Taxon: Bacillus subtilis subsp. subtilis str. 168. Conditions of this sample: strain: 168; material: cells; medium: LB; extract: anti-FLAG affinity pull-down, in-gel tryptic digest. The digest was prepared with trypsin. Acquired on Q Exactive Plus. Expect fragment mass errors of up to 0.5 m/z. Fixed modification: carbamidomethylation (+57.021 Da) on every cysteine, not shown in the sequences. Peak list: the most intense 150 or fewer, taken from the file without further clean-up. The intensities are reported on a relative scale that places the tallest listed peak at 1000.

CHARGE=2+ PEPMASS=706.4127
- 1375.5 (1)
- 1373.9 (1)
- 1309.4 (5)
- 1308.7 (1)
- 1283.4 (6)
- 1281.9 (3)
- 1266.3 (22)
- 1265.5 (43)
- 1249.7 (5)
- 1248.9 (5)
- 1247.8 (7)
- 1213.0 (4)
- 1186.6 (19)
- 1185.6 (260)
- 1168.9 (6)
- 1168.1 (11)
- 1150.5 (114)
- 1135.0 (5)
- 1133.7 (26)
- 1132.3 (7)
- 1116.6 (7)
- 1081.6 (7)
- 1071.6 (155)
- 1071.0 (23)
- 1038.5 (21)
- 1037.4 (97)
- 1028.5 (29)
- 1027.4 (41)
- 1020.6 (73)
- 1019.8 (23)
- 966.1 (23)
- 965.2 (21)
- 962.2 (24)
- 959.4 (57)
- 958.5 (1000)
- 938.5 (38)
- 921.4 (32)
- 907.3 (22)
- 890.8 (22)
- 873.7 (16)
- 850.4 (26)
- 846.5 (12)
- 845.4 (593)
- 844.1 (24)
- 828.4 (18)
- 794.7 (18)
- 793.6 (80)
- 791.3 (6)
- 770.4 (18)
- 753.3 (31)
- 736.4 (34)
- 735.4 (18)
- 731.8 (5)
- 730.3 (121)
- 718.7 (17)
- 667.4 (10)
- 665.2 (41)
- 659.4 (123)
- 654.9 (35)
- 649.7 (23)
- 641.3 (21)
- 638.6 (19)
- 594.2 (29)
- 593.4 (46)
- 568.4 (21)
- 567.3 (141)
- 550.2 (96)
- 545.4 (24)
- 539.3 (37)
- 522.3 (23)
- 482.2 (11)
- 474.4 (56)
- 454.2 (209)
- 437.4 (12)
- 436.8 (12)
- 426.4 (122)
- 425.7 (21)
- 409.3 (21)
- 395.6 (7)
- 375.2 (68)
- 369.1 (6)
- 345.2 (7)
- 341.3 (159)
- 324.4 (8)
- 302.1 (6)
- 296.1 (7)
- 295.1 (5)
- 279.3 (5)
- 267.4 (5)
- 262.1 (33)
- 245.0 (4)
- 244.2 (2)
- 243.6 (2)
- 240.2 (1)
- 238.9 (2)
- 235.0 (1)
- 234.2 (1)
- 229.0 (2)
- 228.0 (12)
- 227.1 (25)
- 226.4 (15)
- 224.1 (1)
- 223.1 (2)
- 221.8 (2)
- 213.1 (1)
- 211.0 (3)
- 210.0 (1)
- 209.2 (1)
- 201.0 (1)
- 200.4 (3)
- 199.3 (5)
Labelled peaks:
| m/z | ion |
|---|---|
| 262.1 | y2 +DK |
| 375.2 | y3 +L |
| 474.4 | y4 +V |
| 545.4 | y5 +A |
| 659.4 | y6 +N |
| 730.3 | y7 +A |
| 845.4 | y8 +D |
| 958.5 | y9 +I |
| 1071.6 | y10 +I |
| 1185.6 | y11 +N |
| 593.4 | y11++ |
| 227.1 | b2 +LL |
| 341.3 | b3 +N |
| 454.2 | b4 +I |
| 567.3 | b5 +I |
| 753.3 | b7 +DA |
| 938.5 | b9 +NA |
| 1037.4 | b10 +V |
| 1150.5 | b11 +L |
| 1265.5 | b12 +D |
| 641.3 | y6-H2O |
| 550.2 | b5-NH3 |
| 665.2 | b6-NH3 |
| 736.4 | b7-NH3 |
| 850.4 | b8-NH3 |
| 921.4 | b9-NH3 |
| 1020.6 | b10-NH3 |
| 1133.7 | b11-NH3 |
| 426.4 | a4 |
| 539.3 | a5 |
| 568.4 | b5 isotope |
| 846.5 | y8 isotope |
| 959.4 | y9 isotope |
| 1038.5 | b10 isotope |
| 1186.6 | y11 isotope |
| 1266.3 | b12 isotope |
Top hit: LLNIIDANAVLDK (99%)
Molecular formula: C63H110N16O20 | Theoretical neutral mass: 1410.8082 Da | Error: +1.9 ppm | Backbone bonds with an ion: 11 of 12 | From protein: Chemotaxis protein CheW (cheW, P39802) | Position in protein: 133-145 | Measured neutral mass: 1410.811 Da | Order not shown by the fragments: none